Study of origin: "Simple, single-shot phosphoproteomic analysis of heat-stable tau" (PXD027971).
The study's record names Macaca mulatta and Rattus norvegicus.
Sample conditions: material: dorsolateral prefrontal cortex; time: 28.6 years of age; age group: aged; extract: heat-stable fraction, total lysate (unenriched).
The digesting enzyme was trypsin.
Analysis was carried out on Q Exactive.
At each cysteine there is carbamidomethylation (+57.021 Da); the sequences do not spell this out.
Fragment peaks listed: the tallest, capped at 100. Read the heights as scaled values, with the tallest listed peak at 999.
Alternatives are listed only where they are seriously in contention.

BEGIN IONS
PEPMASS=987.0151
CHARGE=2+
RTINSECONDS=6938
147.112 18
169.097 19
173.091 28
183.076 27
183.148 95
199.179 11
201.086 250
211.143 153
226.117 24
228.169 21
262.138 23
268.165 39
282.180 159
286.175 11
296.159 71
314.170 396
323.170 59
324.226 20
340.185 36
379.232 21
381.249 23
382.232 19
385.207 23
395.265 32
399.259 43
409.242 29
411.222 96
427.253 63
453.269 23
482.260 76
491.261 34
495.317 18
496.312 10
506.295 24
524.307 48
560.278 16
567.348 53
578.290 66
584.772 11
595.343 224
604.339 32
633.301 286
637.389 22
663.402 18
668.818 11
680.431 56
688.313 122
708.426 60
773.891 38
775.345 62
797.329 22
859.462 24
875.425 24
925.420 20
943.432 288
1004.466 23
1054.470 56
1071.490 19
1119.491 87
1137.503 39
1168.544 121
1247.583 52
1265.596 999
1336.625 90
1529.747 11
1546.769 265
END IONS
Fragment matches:
* 147.11 = y1
* 169.10 = internal-AP
* 173.09 = a2
* 183.08 = b2-H2O
* 183.15 = internal-LP-CO
* 201.09 = b2
* 211.14 = internal-LP
* 226.12 = internal-PQ
* 262.14 = y2
* 282.18 = internal-PLA
* 286.18 = a3
* 296.16 = b3-H2O
* 314.17 = b3
* 323.17 = internal-PPQ
* 324.23 = internal-LLP
* 379.23 = internal-PLAP
* 395.27 = internal-ALLP
* 399.26 = a4
* 409.24 = b4-H2O
* 427.25 = b4
* 491.26 = internal-PPQPA
* 496.31 = a5
* 506.30 = b5-H2O
* 524.31 = b5
* 578.29 = internal-PPQPAS
* 584.77 = y11^2
* 604.34 = internal-PLAPPQ
* 633.30 = y12^2
* 637.39 = b6
* 668.82 = y13^2
* 680.43 = a7
* 688.31 = y6
* 708.43 = b7
* 773.89 = y15^2
* 775.35 = y7
* 925.42 = y9-H2O
* 943.43 = y9
* 1054.47 = y10-NH3
* 1071.49 = y10
* 1168.54 = y11
* 1247.58 = y12-H2O
* 1265.60 = y12
* 1336.63 = y13
* 1529.75 = y15-NH3
* 1546.77 = y15
Best candidate: EALLPLAPPQPASPAEEDK - 99%
Modifications: none; Explained intensity: 83%; Bonds covered: 13 of 18; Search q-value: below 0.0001; Precursor neutral mass: 1972.016 Da; Residues the ladder does not order: E1-A2, P11-A12, P14-E17